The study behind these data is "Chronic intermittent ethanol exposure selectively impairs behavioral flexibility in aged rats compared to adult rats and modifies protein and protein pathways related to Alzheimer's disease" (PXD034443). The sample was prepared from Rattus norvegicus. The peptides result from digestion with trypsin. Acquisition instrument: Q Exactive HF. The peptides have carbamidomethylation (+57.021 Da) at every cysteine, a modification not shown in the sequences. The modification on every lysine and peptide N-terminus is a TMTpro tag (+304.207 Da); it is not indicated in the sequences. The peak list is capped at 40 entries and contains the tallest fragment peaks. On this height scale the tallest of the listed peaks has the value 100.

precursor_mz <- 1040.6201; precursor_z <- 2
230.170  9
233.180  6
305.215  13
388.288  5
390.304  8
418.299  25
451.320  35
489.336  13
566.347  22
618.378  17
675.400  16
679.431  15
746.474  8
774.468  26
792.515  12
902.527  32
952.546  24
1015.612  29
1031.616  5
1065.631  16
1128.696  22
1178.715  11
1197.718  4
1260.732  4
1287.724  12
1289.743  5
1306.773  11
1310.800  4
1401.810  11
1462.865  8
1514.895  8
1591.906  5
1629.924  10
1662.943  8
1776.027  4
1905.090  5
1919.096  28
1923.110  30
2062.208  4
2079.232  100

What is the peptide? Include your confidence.
LAEGVQLLCLIDK (confidence 99%)

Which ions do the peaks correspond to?
451.320 (y1), 902.527 (b6), 1015.612 (b7), 774.468 (b5), 418.299 (b1), 952.546 (y5), 1128.696 (b8), 566.347 (y2), 618.378 (b3), 1065.631 (y6), 675.400 (b4), 679.431 (y3), 489.336 (b2), 305.215 (intact tag), 792.515 (y4), 1306.773 (y8), 1178.715 (y7), 1401.810 (b10), 1629.924 (b12), 746.474 (a5), 1462.865 (y10), 390.304 (a1), 1514.895 (b11), 1662.943 (y12), 1289.743 (y8-NH3), 1031.616 (p-H2O 2+), 1591.906 (y11)

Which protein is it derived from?
WD repeat domain 11 (Wdr11, A0A8I6ACB1), residues 1063 to 1075 (not unique: other genes encoding it, 1).